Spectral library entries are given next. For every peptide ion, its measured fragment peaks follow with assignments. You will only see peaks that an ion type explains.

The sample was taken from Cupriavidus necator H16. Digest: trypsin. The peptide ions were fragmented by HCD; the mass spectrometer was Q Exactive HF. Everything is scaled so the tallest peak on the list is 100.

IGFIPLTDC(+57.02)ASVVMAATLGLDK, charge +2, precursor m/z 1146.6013
-----
171.113(7) "b2"
183.149(13) "internal IP-28"
205.098(4) "internal GF"
211.144(12) "internal IP"
215.139(2) "internal LT"
262.140(6) "y2"
290.186(3) "a3"
294.181(3) "internal PLT-18"
312.192(8) "internal PLT"
318.181(100) "b3"
324.228(2) "internal IPL"
375.224(2) "y3"
403.270(32) "a4"
415.234(7) "internal GFIP"
427.219(16) "internal PLTD"
431.265(10) "b4"
432.245(17) "y4"
500.322(3) "a5"
528.317(7) "b5"
545.329(8) "y5"
587.246(4) "internal PLTDC(+57.02)"
641.404(3) "b6"
646.377(13) "y6"
658.285(7) "internal PLTDC(+57.02)A"
717.414(12) "y7"
788.453(14) "y8"
919.492(21) "y9"
922.469(11) "y18-18^2"
931.474(57) "y18^2"
988.018(6) "y19^2"
988.522(10) "y19^2 iso1"
1018.561(29) "y10"
1117.633(9) "y11"
1204.662(21) "y12"
1275.699(11) "y13"
1435.729(17) "y14"
1550.756(17) "y15"
1633.791(2) "y16-18"
1651.804(22) "y16"
1764.896(6) "y17"
1843.924(4) "y18-18"
1844.930(5) "y18-17"
1861.942(82) "y18"
-----
How sure: 99%

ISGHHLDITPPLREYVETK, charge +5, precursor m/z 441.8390
-----
173.128(9) "a2"
201.124(13) "b2"
229.118(5) "internal LD"
230.150(8) "a3"
248.160(39) "y2"
323.177(3) "b6^2"
359.193(18) "y3-18"
366.177(4) "internal HLD"
371.686(3) "b7-18^2"
377.203(5) "y3"
380.691(52) "b7^2"
411.228(11) "y10^3"
419.178(5) "internal SGHH"
437.233(22) "b8^2"
462.741(3) "y7^2"
476.270(3) "y4"
478.751(16) "b9-18^2"
487.756(11) "b9^2"
496.291(5) "internal PLRE"
504.269(3) "a5"
519.283(14) "y8^2"
532.263(10) "b5"
558.806(11) "y9-18^2"
567.811(100) "y9^2"
607.332(5) "y10-18^2"
616.338(66) "y10^2"
645.345(6) "b6"
659.351(7) "internal PLREY"
666.863(3) "y11^2"
732.377(5) "a7"
742.364(6) "b7-18"
756.404(6) "internal PPLREY"
758.422(7) "internal PLREYV"
760.373(50) "b7"
873.457(6) "b8"
1134.614(5) "y9"
-----
How sure: 99%